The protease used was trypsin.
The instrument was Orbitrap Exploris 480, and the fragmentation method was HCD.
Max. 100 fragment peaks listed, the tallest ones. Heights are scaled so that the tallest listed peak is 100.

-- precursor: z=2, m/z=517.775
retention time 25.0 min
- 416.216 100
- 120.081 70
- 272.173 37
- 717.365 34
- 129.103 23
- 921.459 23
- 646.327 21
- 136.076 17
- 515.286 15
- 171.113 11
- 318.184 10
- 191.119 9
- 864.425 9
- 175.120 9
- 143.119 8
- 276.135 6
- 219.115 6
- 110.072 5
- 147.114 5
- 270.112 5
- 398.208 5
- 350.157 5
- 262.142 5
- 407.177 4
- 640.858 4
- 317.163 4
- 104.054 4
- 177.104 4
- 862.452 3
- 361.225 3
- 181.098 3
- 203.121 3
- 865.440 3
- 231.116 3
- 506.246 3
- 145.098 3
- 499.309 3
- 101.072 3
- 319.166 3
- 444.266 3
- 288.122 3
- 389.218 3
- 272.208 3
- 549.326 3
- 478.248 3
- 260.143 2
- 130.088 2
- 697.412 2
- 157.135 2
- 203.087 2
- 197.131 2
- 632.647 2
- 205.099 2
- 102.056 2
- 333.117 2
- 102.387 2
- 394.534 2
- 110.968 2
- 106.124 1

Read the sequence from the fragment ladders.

With m/z 517.775 and charge 2+, the precursor has a neutral mass of 1033.535 Da.

y ladder, read from the C-terminal end, beginning with water plus a proton (19.018):
y1 147.114: +128.096 = K
y2 262.142: +115.028 = D
y3 319.166: +57.024 = G
y4 416.216: +97.050 = P
y5 515.286: +99.070 = V
y6 646.327: +131.041 = M
y7 717.365: +71.038 = A
y8 864.425: +147.060 = F
y9 921.459: +57.034 = G
Spacing between the final y ion and MH+: 113.08 = L/I

The b series is read from the N-terminus and starts from a proton (1.007):
b2 171.113: +170.106 = possibly A + V, or G + L/I (order not shown)
b3 318.184: +147.071 = F
b4 389.218: +71.034 = A

LGFAMVPGDK is the matched peptide, and its calculated mass is 1033.527 Da. These steps cannot tell L from I.

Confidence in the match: very high
Peak assignments: 147.114 = y1, 262.142 = y2, 319.166 = y3, 416.216 = y4, 515.286 = y5, 646.327 = y6, 717.365 = y7, 864.425 = y8, 921.459 = y9, 171.113 = b2, 318.184 = b3, 389.218 = b4, 129.103 = y1-H2O, 130.088 = y1-NH3, 398.208 = y4-H2O, 143.119 = a2, 361.225 = a4, 177.104 = int. GF-CO, 191.119 = int. FA-CO, 197.131 = int. VP, 203.087 = int. AM, 203.121 = int. MV-CO, 205.099 = int. GF, 219.115 = int. FA, 231.116 = int. MV, 270.112 = int. PGD, 276.135 = int. GFA, 350.157 = int. FAM, 407.177 = int. GFAM, 104.054 = imm. M, 120.081 = imm. F